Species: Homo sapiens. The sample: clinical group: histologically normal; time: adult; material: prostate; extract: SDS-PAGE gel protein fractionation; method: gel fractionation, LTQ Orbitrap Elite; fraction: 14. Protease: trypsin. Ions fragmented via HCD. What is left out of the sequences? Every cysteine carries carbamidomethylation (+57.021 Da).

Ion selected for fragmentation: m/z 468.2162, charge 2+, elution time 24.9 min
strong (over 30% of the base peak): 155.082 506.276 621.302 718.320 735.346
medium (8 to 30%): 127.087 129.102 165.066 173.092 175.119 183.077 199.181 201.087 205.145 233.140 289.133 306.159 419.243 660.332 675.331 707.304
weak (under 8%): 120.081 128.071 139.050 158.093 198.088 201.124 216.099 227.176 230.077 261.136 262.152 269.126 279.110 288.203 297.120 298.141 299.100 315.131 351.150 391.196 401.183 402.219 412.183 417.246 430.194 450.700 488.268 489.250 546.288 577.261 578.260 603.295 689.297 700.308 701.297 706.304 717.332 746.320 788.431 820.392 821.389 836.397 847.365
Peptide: (ac)-GTNDSLMR (secure, 99%)
Mods: acetylation on the N-terminus
Error: +0.0 ppm
Share of listed intensity explained: 59%
Protein: Desmin (DES, P17661)
Location: 340-347
Neutral mass: 934.418 Da
Peaks accounted for:
175.12 → y1
306.16 → y2
419.24 → y3
506.28 → y4
621.30 → y5
735.35 → y6
836.40 → y7
201.09 → b2
315.13 → b3
158.09 → y1-NH3
289.13 → y2-NH3
402.22 → y3-NH3
488.27 → y4-H2O
489.25 → y4-NH3
603.30 → y5-H2O
717.33 → y6-H2O
718.32 → y6-NH3
183.08 → b2-H2O
297.12 → b3-H2O
173.09 → a2
198.09 → int. TN-H2O
201.12 → int. SL
216.10 → int. TN
230.08 → int. ND
430.19 → int. NDSL